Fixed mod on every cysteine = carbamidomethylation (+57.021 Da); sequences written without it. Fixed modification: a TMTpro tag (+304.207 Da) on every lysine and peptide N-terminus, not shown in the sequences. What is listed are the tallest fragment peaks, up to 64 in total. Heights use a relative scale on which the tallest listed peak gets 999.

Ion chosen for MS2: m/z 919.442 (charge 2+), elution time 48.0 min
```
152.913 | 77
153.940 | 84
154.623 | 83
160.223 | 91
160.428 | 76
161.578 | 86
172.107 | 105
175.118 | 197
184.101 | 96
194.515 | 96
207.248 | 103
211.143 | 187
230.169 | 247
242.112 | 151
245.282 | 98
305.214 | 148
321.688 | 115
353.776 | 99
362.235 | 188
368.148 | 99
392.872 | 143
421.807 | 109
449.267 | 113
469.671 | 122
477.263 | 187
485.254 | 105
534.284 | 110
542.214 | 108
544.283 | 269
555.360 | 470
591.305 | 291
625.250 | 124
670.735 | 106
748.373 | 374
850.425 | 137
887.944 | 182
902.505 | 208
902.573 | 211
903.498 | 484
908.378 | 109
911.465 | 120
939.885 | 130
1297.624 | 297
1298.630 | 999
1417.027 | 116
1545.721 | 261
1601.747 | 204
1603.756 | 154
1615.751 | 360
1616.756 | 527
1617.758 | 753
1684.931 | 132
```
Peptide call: GDGGPP[Oxidation]GMTGFP[Oxidation]GAAGR, 0.35 / none of these, 0.65
Annotation:
```
152.913 | 77 [none]
153.940 | 84 [none]
154.623 | 83 [none]
160.223 | 91 [none]
160.428 | 76 [none]
161.578 | 86 [none]
172.107 | 105 [none]
175.118 | 197 [y1]
184.101 | 96 [none]
194.515 | 96 [none]
207.248 | 103 [none]
211.143 | 187 [none]
230.169 | 247 [none]
242.112 | 151 [none]
245.282 | 98 [none]
305.214 | 148 [tag ion]
321.688 | 115 [none]
353.776 | 99 [none]
362.235 | 188 [b1]
368.148 | 99 [none]
392.872 | 143 [none]
421.807 | 109 [none]
449.267 | 113 [a2]
469.671 | 122 [none]
477.263 | 187 [b2]
485.254 | 105 [none]
534.284 | 110 [b3]
542.214 | 108 [none]
544.283 | 269 [y6]
555.360 | 470 [none]
591.305 | 291 [b4]
625.250 | 124 [none]
670.735 | 106 [none]
748.373 | 374 [y8]
850.425 | 137 [none]
887.944 | 182 [none]
902.505 | 208 [none]
902.573 | 211 [none]
903.498 | 484 [none]
908.378 | 109 [none]
911.465 | 120 [none]
939.885 | 130 [none]
1297.624 | 297 [none]
1298.630 | 999 [none]
1417.027 | 116 [none]
1545.721 | 261 [none]
1601.747 | 204 [none]
1603.756 | 154 [none]
1615.751 | 360 [none]
1616.756 | 527 [none]
1617.758 | 753 [none]
1684.931 | 132 [none]
```

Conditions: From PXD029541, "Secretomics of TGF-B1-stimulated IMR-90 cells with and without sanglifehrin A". The analysed material came from Homo sapiens. Sample conditions: strain: IMR-90; material: lung fibroblast culture supernatant (secretome); method: TMT multiplexed, Orbitrap Fusion Lumos; extract: tryptic peptides. Digestion of the proteins employed trypsin.